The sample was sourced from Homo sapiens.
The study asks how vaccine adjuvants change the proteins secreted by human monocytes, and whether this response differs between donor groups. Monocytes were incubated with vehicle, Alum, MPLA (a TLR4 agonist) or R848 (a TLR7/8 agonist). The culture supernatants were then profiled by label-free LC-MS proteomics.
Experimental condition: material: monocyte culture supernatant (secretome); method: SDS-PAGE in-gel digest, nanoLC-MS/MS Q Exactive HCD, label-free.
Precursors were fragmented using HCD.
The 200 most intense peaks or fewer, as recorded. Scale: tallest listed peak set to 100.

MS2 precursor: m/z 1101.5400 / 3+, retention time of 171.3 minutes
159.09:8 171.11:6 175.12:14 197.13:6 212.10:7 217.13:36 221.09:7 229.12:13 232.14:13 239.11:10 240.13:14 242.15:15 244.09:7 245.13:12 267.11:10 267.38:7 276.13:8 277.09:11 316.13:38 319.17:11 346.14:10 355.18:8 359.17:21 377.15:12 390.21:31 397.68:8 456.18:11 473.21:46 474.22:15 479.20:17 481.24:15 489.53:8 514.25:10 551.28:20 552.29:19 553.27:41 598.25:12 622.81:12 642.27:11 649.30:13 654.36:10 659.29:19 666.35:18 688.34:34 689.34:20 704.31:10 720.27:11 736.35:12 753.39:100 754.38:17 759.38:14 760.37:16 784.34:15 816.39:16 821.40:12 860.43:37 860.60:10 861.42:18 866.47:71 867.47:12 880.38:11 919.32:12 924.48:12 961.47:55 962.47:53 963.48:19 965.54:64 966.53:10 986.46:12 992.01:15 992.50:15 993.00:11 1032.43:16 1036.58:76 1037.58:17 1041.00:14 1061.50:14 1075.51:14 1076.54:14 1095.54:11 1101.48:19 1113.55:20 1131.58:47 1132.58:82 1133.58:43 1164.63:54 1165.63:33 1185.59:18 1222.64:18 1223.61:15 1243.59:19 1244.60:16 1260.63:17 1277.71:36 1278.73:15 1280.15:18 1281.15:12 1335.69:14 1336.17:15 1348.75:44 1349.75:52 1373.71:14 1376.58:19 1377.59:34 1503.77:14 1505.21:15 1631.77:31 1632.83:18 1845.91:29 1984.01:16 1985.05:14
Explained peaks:
m/z 551.28: y4
m/z 688.34: y5 +H
m/z 759.38: y6 +A
m/z 860.43: y7 +T
m/z 961.47: y8 +T
m/z 481.24: y8++
m/z 1131.58: y10 +GL
m/z 1260.63: y11 +Q(deam)
m/z 1373.71: y12 +I
m/z 1631.77: y14 +EE
m/z 816.39: y14++
m/z 1845.91: y16 +TI
m/z 992.01: y17++ +H
m/z 1505.21: b27++
m/z 1113.55: y10-H2O
m/z 1243.59: y11-NH3
m/z 1095.54: precursor-H2O+++
m/z 962.47: y8 13C
m/z 963.48: y8 13C2
m/z 992.50: y17++ 13C
m/z 993.00: y17++ 13C2
m/z 1244.60: y11-NH3 13C
Possible sequences: {"GAMEDLQDTFIVHTIEEIQ(deam)GLTTAHEQFK": "good"}
Modifications: deamidation on Q19
Elemental formula: C145H224N36O50S
Calculated mass: 3301.5813 Da
Precursor mass error: +5.1 ppm
Intensity explained: 22%
Bond coverage: 12 of 28
From protein: Alpha-actinin-1 (ACTN1, P12814)
Position in protein: 527-555
Measured neutral mass: 3301.598 Da